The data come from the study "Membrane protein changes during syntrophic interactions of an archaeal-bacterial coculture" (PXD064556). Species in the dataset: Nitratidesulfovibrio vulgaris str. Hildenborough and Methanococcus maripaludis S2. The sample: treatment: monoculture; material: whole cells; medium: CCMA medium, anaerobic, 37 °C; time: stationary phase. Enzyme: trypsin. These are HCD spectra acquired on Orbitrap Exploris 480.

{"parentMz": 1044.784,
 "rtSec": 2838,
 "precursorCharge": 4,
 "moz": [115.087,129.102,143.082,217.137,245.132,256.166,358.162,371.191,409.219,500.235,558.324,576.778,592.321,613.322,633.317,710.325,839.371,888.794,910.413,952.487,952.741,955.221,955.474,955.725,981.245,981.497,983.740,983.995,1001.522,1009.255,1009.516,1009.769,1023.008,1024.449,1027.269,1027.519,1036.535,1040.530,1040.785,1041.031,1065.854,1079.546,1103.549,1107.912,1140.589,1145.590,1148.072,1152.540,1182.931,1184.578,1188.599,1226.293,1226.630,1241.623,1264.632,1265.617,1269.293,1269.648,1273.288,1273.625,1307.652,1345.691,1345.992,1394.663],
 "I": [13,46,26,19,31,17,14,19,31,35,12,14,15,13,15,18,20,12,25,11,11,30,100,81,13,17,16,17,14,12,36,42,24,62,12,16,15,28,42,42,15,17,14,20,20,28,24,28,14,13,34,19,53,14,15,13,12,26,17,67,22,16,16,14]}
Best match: AALDELENNSVLKDALGKHIFENFIEIKNAEWDSFR
Estimated confidence: very strong, 99%
Also possible: nothing close
Elemental formula: C188H287N49O59 | Calculated monoisotopic mass: 4175.0964 Da | Share of listed intensity explained: 44% | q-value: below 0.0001 | From protein: Glutamine synthetase (glnA, O59648) | Residues: 397-432 | Organism: Methanococcus maripaludis | Observed mass: 4175.107 Da
Ions assigned: {"y3+": 409.219, "y5+": 710.325, "y6+": 839.371, "y7+": 910.413, "y8+": 1024.449, "y9+": 1152.540, "y9++": 576.778, "y10+": 1265.617, "y10++": 633.317, "y11+": 1394.663, "y16++": 1023.008, "y17++": 1079.546, "y18++": 1148.072, "y22+++": 888.794, "y26+++": 1040.530, "y29+++": 1145.590, "y30+++": 1188.599, "y31+++": 1226.293, "y32+++": 1269.293, "y33+++": 1307.652, "b2+": 143.082, "b3+": 256.166, "b4+": 371.191, "b5+": 500.235, "b6+": 613.322, "b12+": 1269.648, "b19-NH3++": 1001.522, "a2+": 115.087, "internal LDE": 358.162, "y31+++ isotope": 1226.630}